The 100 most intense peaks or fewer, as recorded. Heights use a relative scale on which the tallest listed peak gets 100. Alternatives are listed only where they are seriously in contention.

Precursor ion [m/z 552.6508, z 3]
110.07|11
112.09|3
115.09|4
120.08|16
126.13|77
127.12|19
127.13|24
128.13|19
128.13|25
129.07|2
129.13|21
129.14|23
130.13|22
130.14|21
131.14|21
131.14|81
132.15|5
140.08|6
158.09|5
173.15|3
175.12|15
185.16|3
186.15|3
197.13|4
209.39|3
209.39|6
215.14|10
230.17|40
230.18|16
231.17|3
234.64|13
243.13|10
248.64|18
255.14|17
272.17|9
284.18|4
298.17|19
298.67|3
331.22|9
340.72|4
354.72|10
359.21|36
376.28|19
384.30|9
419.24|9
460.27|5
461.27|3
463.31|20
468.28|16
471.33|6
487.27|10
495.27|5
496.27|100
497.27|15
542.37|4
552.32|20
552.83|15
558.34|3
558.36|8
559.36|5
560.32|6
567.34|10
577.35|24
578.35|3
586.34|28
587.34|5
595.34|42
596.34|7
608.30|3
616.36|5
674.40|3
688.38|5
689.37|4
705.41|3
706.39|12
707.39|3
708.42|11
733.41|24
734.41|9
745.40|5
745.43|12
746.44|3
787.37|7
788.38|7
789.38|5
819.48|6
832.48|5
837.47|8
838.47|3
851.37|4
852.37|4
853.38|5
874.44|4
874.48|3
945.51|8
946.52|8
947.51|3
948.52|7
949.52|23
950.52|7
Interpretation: [TMT6plex]-EHVLELENSK[TMT6plex]
How sure: 99%
Modifications: a TMT 6/10/11-plex tag on the N-terminus and a TMT 6/10/11-plex tag on K10
Formula: C67[13C]8H124N16[15N]2O23
Bonds covered: 9 of 9
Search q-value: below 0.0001
Source protein: A-kinase anchor protein 1, mitochondrial (AKAP1, Q92667)
Taxon: Homo sapiens
Measured neutral mass: 1654.931 Da
Identified fragments:
110.07: immonium H
126.13: tag reporter
127.12: tag reporter
127.13: tag reporter
128.13: tag reporter
128.13: tag reporter
129.13: tag reporter
129.14: tag reporter
130.13: tag reporter
130.14: tag reporter
131.14: tag reporter
131.14: tag reporter
132.15: tag reporter isotope
215.14: LE-CO internal
230.17: cleaved tag
231.17: cleaved tag isotope
243.13: LE internal
248.64: b2^2
298.17: b3^2
298.67: b3^2 isotope
331.22: a1
354.72: b4^2
359.21: b1
376.28: y1
419.24: b5^2
463.31: y2
468.28: a2
496.27: b2
497.27: b2 isotope
560.32: y3-NH3
567.34: a3
577.35: y3
578.35: y3 isotope
595.34: b3
596.34: b3 isotope
688.38: y4-H2O
689.37: y4-NH3
706.39: y4
707.39: y4 isotope
708.42: b4
819.48: y5
837.47: b5
838.47: b5 isotope
948.52: y6

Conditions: This sample is of Homo sapiens origin. Conditions of this sample: run type: fraction series; material: cells; fraction: 3. Digested with trypsin. Recorded with HCD fragmentation (instrument: Q Exactive HF).